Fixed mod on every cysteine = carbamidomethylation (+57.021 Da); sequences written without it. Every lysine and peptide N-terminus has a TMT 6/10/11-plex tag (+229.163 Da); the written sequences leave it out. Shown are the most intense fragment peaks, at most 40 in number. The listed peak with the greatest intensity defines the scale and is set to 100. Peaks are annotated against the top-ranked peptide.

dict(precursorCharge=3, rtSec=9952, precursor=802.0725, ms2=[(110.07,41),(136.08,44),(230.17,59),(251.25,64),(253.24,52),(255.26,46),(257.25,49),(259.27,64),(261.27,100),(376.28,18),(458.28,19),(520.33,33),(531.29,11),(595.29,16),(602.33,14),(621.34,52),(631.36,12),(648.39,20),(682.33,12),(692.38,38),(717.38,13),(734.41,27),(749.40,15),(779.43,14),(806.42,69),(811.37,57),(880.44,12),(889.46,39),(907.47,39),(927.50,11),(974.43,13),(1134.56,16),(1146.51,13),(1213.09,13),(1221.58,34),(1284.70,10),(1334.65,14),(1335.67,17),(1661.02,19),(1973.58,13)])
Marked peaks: 531.29 y5, 602.33 y6, 749.40 y7, 595.29 y18+++, 458.28 b2, 621.34 b3, 692.38 b4, 806.42 b5, 907.47 b6, 1134.56 y12-CH4SO, 1221.58 y13-CH4SO, 889.46 b6-H2O, 136.08 imm(Y), 230.17 cleaved tag
Likeliest peptide: DLYANTVLSGGSTM[Oxidation]FAGIADR, 0.90
Chemical formula: C101[13C]4H167N26[15N]O35S
Calculated mass: 2403.1943 Da
Mass error: +0.6 ppm
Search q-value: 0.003

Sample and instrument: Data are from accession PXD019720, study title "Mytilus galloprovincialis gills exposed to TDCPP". Taxon: Mytilus galloprovincialis. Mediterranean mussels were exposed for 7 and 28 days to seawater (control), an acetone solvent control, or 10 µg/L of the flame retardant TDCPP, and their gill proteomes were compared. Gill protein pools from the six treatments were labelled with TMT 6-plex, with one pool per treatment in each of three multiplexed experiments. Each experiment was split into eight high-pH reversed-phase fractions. Protease: trypsin. Instrument: LTQ Orbitrap Elite.